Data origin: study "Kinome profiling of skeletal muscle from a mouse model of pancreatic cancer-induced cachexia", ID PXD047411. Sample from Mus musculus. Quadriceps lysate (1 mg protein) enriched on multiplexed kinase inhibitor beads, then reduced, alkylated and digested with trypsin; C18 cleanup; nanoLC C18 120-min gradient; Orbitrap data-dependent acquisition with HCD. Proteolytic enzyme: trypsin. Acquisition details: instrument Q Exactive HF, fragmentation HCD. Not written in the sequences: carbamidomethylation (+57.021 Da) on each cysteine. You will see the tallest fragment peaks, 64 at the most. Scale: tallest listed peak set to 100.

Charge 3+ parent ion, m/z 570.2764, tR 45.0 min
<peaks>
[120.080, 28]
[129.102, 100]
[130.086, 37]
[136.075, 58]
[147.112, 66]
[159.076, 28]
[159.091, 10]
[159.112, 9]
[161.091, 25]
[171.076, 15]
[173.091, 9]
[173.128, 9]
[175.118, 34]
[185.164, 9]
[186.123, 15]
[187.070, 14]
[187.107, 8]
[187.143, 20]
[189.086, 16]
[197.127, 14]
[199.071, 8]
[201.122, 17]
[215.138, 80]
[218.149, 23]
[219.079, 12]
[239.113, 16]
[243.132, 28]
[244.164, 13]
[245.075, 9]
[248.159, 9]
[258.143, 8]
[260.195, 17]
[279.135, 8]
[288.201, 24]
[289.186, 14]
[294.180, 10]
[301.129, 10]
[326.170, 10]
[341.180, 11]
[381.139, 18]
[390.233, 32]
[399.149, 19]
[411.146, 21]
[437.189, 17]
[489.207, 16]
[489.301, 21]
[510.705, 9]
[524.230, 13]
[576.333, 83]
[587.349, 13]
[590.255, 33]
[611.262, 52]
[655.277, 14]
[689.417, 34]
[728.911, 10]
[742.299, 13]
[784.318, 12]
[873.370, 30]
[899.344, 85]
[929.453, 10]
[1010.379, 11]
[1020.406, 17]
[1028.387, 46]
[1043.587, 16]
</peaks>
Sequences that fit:
* TSYHTPADM(+15.99)LSVTAAK [very high, 99%]
PTMs: oxidation on M9
Chemical formula: C73H117N19O26S
Theoretical neutral mass: 1707.8138 Da
Precursor error: -3.8 ppm
Intensity explained: 45%
Backbone bonds with an ion: 11 of 15
Organism: Mus musculus
Measured neutral mass: 1707.807 Da
Order not fixed by the main ion series: T1-S2, Y3-H4, P6-D8
Annotation:
m/z 129.102: y1-H2O
m/z 130.086: y1-NH3
m/z 136.075: imm Y
m/z 147.112: y1
m/z 161.091: a2
m/z 171.076: b2-H2O
m/z 187.107: y4-NH3^2
m/z 189.086: b2
m/z 201.122: y2-NH3
m/z 218.149: y2
m/z 289.186: y3
m/z 390.233: y4
m/z 437.189: b8^2
m/z 489.207: b4
m/z 489.301: y5
m/z 510.705: b9^2
m/z 576.333: y6
m/z 590.255: b5
m/z 689.417: y7
m/z 873.370: b8
m/z 1020.406: b9